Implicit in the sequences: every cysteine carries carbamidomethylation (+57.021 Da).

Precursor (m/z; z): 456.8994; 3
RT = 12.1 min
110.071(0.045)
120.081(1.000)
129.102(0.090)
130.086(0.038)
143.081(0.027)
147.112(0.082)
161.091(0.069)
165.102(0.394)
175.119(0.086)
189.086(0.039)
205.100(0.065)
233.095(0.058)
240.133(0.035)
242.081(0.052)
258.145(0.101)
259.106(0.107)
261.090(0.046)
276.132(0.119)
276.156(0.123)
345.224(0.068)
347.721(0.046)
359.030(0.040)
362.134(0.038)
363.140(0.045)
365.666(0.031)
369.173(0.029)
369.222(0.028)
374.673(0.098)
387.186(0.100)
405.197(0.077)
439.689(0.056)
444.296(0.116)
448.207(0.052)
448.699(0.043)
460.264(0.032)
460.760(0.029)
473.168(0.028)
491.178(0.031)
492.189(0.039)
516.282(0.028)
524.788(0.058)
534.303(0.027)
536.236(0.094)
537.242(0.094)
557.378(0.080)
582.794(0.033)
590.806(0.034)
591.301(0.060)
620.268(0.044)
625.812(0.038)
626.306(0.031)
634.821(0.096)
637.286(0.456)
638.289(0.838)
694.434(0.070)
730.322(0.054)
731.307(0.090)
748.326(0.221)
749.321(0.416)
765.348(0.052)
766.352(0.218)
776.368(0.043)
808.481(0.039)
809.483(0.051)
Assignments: 175.119 [y1+ +R] | 345.224 [y3+ +VA] | 444.296 [y4+ +V] | 557.378 [y5+ +L] | 694.434 [y6+ +H] | 347.721 [y6++] | 808.481 [y7+ +N] | 590.806 [y10++ +DEQ] | 189.086 [b2+ +TS] | 625.812 [y11-NH3++] | 161.091 [a2+] | 110.071 [imm H]
Candidate: TSDEQNHLVVAR, probability 90%
Modified residues: none; Mass error: -2.2 ppm; From protein: Histone-binding protein RBBP7 (RBBP7, Q16576); Location: 71-82; Protein's organism: Homo sapiens; Measured neutral mass: 1367.676 Da; Peptide ends: one end was not made by the enzyme; Residues whose order the peaks leave open: T1-S2, D3-Q5, V10-A11

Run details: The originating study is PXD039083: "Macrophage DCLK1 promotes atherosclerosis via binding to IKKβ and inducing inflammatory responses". The biological source of the sample is Homo sapiens. The study asks how macrophage DCLK1 promotes atherosclerosis. Proteins binding DCLK1 were identified by anti-Flag co-immunoprecipitation from 293T cells transfected with Flag-DCLK1, with IgG as negative control, followed by LC-MS/MS. Experimental condition: strain: HEK293T; material: cell lysate immunoprecipitate; genotype: Flag-DCLK1 overexpression; extract: co-immunoprecipitation. The peptides come from proteins digested with trypsin. The instrument in this experiment was Q Exactive Plus; ions were fragmented by HCD.